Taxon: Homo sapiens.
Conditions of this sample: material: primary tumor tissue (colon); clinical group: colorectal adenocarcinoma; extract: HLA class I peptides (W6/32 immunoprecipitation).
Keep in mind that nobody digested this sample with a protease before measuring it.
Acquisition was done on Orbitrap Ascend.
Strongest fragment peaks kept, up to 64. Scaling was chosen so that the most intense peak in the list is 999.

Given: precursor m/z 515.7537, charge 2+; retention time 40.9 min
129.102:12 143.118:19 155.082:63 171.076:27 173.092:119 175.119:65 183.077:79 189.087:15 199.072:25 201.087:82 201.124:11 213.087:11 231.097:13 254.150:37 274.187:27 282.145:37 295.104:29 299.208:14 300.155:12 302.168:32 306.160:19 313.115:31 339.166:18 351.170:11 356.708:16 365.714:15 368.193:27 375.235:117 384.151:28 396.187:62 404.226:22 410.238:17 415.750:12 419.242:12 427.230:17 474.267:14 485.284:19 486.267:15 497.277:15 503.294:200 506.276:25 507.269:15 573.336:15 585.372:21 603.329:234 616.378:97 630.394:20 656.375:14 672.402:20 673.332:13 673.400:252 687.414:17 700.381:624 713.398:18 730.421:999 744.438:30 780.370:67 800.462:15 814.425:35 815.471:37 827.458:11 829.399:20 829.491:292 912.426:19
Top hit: ESNPPSLMR
Probability correct: 0.99
Calculated mass: 1029.4913 Da | Error: +1.5 ppm | Explained intensity: 28% | Cleavages seen: 7 of 8 | Neutral mass: 1029.493 Da
Fragment assignments: 175.119 -> y1; 189.087 -> a2; 199.072 -> b2-H2O; 282.145 -> int PPS; 302.168 -> y5²⁺; 306.160 -> y2; 313.115 -> b3-H2O; 396.187 -> int SNPP; 419.242 -> y3; 506.276 -> y4; 603.329 -> y5; 700.381 -> y6; 814.425 -> y7
Apparently also in the isolation window: EAVGGLQTVR/2 at m/z 515.29, with 201.087 -> b2; 274.187 -> y2; 300.155 -> b3; 375.235 -> y3; 503.294 -> y4; 616.378 -> y5; 673.400 -> y6; 730.421 -> y7; 829.491 -> y8